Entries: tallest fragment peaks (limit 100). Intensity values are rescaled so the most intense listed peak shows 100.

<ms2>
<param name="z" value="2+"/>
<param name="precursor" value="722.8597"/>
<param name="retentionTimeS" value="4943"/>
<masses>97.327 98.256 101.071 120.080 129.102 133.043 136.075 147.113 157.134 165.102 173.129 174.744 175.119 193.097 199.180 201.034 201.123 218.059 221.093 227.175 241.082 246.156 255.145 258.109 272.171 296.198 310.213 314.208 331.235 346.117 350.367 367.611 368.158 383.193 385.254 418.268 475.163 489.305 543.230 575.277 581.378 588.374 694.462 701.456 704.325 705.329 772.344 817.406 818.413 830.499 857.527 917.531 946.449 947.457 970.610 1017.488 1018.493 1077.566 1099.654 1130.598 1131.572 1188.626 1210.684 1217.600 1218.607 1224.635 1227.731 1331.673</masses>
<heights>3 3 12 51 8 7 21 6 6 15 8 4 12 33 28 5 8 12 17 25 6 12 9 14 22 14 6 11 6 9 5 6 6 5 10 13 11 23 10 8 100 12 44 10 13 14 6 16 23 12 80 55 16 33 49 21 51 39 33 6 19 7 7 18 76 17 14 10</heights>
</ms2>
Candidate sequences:
  GYFC[Carbamidomethyl]SELVASALK	confident, 99%
Monoisotopic mass: 1443.7068 Da; Error: -1.4 ppm; Explained intensity: 27%; Bonds covered: 10 of 12; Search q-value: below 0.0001; Organism: Toxoplasma gondii; Neutral mass: 1443.705 Da
Ions assigned: 147.113 [y1] | 331.235 [y3] | 418.268 [y4] | 489.305 [y5] | 588.374 [y6] | 701.456 [y7] | 830.499 [y8] | 917.531 [y9] | 1077.566 [y10] | 1224.635 [y11] | 221.093 [b2] | 368.158 [b3] | 129.102 [y1-H2O] | 314.208 [y3-NH3] | 193.097 [a2] | 120.080 [immonium F] | 133.043 [immonium C(cam)] | 136.075 [immonium Y]
Probable second peptide in the scan: GC[Carbamidomethyl]QELYLPVIPR/2 at m/z 722.88, with 175.119 [y1] | 218.059 [b2] | 272.171 [y2] | 346.117 [b3] | 385.254 [y3] | 475.163 [b4] | 581.378 [y5] | 694.462 [y6] | 857.527 [y7] | 970.610 [y8] | 1099.654 [y9]

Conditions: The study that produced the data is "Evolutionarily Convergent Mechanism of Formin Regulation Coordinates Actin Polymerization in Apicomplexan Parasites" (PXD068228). Material from Toxoplasma gondii ME49 was analysed. Bead-bound proteins boiled in reducing buffer, partly separated on 12% Bis-Tris gel, Coomassie-stained, excised, reduced, alkylated, trypsin-digested in gel; 2 h C18 nanoLC on Orbitrap Eclipse, data-dependent HCD MS2. The sample: strain: ME49; extract: in-gel tryptic digest. The protease here was trypsin. Run on Orbitrap Eclipse.